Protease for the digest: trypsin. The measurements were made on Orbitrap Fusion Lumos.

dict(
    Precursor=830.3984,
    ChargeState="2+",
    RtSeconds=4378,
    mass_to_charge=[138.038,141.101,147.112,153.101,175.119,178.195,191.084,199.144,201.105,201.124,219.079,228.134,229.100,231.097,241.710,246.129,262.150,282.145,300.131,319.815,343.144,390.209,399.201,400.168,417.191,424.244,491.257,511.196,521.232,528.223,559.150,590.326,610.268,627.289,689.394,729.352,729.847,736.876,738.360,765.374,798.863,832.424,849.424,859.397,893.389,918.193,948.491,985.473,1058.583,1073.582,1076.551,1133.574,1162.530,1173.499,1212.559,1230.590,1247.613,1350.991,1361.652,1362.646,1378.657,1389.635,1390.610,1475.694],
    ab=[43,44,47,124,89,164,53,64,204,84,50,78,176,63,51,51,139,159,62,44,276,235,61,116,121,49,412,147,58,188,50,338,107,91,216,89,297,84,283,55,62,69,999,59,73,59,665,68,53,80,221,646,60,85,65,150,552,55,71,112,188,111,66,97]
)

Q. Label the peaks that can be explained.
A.
y1 +R	175.119
y2 +S	262.150
y4 +GA	390.209
y5 +T	491.257
y6 +V	590.326
y7 +V	689.394
y8 +C[Carbamidomethyl]	849.424
y9 +V	948.491
y10 +Q	1076.551
y11 +G	1133.574
y12 +N	1247.613
y13 +M	1378.657
y14++ +P	738.360
b3 +[Acetyl]-AAP	282.145
y12-NH3	1230.590
y14-H2O++	729.352
y14-NH3++	729.847
internal VV	199.144
internal PM-CO	201.105
internal VT	201.124
internal QV	228.134
internal PM	229.100
internal NGQ	300.131
internal PMN	343.144
internal NGQV	399.201
internal PMNG	400.168
internal PMNGQ	528.223
internal PMNGQV	627.289

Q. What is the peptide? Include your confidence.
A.
* [Acetyl]-AAPMNGQVC[Carbamidomethyl]VVTGASR, 99%

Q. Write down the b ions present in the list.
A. b3.

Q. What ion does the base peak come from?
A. m/z: 849.424 | Ion: y8 | Description: the last 8 residues (CVVTGASR), charge 1+

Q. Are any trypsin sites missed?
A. Missed sites: 0.